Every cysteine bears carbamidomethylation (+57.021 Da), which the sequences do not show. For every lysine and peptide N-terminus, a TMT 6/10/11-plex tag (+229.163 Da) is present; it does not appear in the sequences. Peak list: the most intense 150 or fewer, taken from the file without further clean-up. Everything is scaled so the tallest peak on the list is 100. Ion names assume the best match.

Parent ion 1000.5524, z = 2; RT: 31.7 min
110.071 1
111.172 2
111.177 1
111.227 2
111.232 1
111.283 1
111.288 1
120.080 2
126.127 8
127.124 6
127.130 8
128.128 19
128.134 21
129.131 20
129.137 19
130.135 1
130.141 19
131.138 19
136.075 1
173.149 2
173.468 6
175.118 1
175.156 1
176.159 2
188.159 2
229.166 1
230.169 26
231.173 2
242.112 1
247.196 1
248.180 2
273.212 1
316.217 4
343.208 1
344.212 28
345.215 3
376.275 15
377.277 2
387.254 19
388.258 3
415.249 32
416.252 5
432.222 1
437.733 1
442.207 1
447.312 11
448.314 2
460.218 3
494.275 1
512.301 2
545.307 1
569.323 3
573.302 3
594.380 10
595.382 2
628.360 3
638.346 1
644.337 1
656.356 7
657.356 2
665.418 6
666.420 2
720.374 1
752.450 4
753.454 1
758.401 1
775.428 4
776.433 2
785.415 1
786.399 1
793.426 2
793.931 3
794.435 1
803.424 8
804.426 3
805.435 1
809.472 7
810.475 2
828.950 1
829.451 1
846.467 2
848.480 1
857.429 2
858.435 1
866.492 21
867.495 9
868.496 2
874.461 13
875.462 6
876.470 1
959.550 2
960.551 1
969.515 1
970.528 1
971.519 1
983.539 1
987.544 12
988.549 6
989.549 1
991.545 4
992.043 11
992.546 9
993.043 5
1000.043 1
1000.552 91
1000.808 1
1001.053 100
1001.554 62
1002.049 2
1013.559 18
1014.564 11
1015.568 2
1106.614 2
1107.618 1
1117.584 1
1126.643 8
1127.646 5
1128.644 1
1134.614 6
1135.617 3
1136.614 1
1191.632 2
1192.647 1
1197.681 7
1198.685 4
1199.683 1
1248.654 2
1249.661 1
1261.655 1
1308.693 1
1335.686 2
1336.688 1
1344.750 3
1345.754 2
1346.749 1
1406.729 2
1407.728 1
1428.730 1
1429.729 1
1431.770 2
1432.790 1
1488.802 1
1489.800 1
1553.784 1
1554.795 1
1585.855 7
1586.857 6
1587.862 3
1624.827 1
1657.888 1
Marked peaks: 376.28 [y1 +K], 447.31 [y2 +A], 594.38 [y3 +F], 665.42 [y4 +A], 752.45 [y5 +S], 809.47 [y6 +G], 866.49 [y7 +G], 1013.56 [y8 +F], 1126.64 [y9 +L], 1197.68 [y10 +A], 1344.75 [y11 +F], 1431.77 [y12 +S], 1488.80 [y13 +G], 1585.86 [y14 +P], 793.43 [y14^2], 828.95 [y15^2 +A], 344.21 [b1 +N], 415.25 [b2 +A], 512.30 [b3 +P], 569.32 [b4 +G], 656.36 [b5 +S], 803.42 [b6 +F], 874.46 [b7 +A], 987.54 [b8 +L], 1134.61 [b9 +F], 1191.63 [b10 +G], 1248.65 [b11 +G], 1335.69 [b12 +S], 1406.73 [b13 +A], 1553.78 [b14 +F], 1624.83 [b15 +A], 848.48 [y7-H2O], 638.35 [b5-H2O], 785.42 [b6-H2O], 786.40 [b6-NH3], 857.43 [b7-NH3], 1117.58 [b9-NH3], 316.22 [a1], 387.25 [a2], 628.36 [a5], 775.43 [a6], 846.47 [a7], 959.55 [a8], 1106.61 [a9], 991.55 [precursor-H2O^2], 992.04 [precursor-NH3^2], 1000.55 [precursor^2], 242.11 [int(PGS)], 460.22 [int(PGSFA)], 573.30 [int(PGSFAL)], 120.08 [imm. F], 230.17 [intact tag], 126.13 [reporter ion], 127.12 [reporter ion], 127.13 [reporter ion], 128.13 [reporter ion], 128.13 [reporter ion], 129.13 [reporter ion], 129.14 [reporter ion], 130.14 [reporter ion], 130.14 [reporter ion], 131.14 [reporter ion], 231.17 [intact tag isotope], 345.22 [b1 isotope], 377.28 [y1 isotope], 388.26 [a2 isotope], 416.25 [b2 isotope], 448.31 [y2 isotope], 595.38 [y3 isotope], 657.36 [b5 isotope], 666.42 [y4 isotope], 753.45 [y5 isotope], 776.43 [a6 isotope], 793.93 [y14^2 isotope], 794.44 [y14^2 2nd isotope], 804.43 [b6 isotope], 805.44 [b6 2nd isotope], 810.48 [y6 isotope], 829.45 [y15^2 isotope], 858.44 [b7-NH3 isotope], 867.50 [y7 isotope], 868.50 [y7 2nd isotope], 875.46 [b7 isotope], 876.47 [b7 2nd isotope], 960.55 [a8 isotope], 988.55 [b8 isotope], 989.55 [b8 2nd isotope], 992.55 [precursor-NH3^2 isotope], 993.04 [precursor-NH3^2 2nd isotope], 1001.05 [precursor^2 isotope], 1001.55 [precursor^2 2nd isotope], 1002.05 [precursor^2 3rd isotope], 1014.56 [y8 isotope], 1015.57 [y8 2nd isotope], 1107.62 [a9 isotope], 1127.65 [y9 isotope], 1128.64 [y9 2nd isotope], 1135.62 [b9 isotope], 1136.61 [b9 2nd isotope], 1198.69 [y10 isotope], 1199.68 [y10 2nd isotope], 1249.66 [b11 isotope], 1336.69 [b12 isotope], 1345.75 [y11 isotope], 1346.75 [y11 2nd isotope], 1407.73 [b13 isotope], 1489.80 [y13 isotope], 1554.80 [b14 isotope], 1586.86 [y14 isotope], 1587.86 [y14 2nd isotope]
Putative peptide: NAPGSFALFGGSAFAK
Match probability: 0.99
Competing matches: -
Elemental formula: C88[13C]8H144N20[15N]2O24
Monoisotopic mass: 1999.0933 Da
Protein: Mitochondrial carrier protein (CTHT_0007260, G0RYM9)
Observed mass: 1999.090 Da

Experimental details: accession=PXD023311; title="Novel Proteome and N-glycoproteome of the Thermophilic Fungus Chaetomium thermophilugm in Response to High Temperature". Species: Thermochaetoides thermophila. The protease used was trypsin. MS2 spectra: HCD, acquired on Q Exactive Plus.